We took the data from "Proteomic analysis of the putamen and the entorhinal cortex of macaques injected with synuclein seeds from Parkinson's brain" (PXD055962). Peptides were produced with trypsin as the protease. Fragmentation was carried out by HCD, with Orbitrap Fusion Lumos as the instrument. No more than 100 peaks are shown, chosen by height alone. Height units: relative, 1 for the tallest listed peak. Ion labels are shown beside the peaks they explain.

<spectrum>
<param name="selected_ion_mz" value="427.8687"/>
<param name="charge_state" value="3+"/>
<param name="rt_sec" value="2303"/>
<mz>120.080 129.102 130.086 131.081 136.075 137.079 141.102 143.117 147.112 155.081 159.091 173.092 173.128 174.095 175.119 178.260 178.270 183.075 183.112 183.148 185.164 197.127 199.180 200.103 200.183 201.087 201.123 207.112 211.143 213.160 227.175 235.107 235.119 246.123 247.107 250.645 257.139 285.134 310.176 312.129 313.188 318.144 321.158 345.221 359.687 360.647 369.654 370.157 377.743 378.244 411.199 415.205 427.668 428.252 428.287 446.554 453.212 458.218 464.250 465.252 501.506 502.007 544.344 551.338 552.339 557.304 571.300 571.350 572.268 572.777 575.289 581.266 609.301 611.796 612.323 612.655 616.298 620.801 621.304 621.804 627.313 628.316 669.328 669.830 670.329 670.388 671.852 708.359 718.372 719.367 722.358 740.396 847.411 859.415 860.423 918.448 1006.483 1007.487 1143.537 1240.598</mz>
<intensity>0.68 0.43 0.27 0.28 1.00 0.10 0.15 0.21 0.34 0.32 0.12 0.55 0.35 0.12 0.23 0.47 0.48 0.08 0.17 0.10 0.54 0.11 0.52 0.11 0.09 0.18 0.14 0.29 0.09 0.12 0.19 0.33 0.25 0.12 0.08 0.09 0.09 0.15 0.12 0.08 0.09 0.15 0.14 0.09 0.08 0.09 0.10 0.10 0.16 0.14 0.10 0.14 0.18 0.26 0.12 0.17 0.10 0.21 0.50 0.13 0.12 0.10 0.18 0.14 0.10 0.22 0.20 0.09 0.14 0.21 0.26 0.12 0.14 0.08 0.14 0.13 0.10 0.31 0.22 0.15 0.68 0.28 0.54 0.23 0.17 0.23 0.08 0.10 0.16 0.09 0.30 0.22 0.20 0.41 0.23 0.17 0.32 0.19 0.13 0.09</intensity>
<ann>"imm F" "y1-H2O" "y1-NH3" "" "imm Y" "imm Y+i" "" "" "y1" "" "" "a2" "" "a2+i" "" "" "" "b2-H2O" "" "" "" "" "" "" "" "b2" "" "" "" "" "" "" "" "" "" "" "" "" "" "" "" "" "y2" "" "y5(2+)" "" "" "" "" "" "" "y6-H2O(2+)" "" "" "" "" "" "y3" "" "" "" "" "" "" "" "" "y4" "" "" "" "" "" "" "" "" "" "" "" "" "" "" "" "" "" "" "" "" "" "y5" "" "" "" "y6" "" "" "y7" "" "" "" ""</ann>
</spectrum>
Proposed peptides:
1. AEYAEFLHC(pam)K	favoured, 75%
2. anything else	outside chance, 25%